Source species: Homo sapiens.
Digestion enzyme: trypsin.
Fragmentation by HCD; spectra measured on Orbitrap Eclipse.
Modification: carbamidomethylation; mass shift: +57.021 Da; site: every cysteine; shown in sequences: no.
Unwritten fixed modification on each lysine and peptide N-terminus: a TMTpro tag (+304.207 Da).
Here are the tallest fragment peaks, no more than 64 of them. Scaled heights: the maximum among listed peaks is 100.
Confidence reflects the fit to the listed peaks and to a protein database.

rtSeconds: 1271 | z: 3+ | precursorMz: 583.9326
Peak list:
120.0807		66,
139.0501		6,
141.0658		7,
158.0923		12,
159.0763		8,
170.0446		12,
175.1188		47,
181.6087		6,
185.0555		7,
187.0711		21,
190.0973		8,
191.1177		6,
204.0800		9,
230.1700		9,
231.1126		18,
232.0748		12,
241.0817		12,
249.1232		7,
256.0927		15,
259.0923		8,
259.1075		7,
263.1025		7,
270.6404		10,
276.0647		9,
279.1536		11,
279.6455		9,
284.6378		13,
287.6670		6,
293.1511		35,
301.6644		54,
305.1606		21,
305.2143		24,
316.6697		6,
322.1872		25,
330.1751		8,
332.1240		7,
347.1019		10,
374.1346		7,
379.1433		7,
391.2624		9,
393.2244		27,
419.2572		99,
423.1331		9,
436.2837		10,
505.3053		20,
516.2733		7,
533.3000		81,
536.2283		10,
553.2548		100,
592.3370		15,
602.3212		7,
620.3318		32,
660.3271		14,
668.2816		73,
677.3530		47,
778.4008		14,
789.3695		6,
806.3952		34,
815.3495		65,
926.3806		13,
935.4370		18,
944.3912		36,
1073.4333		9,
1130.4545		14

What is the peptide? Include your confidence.
- NNSGEEFDCAFR, probability 99%

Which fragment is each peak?
  120.0807 imm(F)
  158.0923 y1-NH3
  159.0763 int(GE-CO)
  175.1188 y1
  187.0711 int(GE)
  204.0800 int(CA-CO)
  232.0748 int(CA)
  241.0817 int(EE-H2O)
  259.0923 int(EE)
  263.1025 int(FD)
  276.0647 int(DC)
  305.1606 y2-NH3
  305.2143 intact tag
  322.1872 y2
  347.1019 int(DCA)
  379.1433 int(CAF)
  391.2624 a1
  393.2244 y3
  419.2572 b1
  423.1331 int(FDC)
  505.3053 a2
  516.2733 b2-NH3
  533.3000 b2
  536.2283 y4-NH3
  553.2548 y4
  592.3370 a3
  602.3212 b3-H2O
  620.3318 b3
  660.3271 b4-NH3
  668.2816 y5
  677.3530 b4
  778.4008 a5
  789.3695 b5-NH3
  806.3952 b5
  815.3495 y6
  926.3806 y7-H2O
  935.4370 b6
  944.3912 y7
  1073.4333 y8
  1130.4545 y9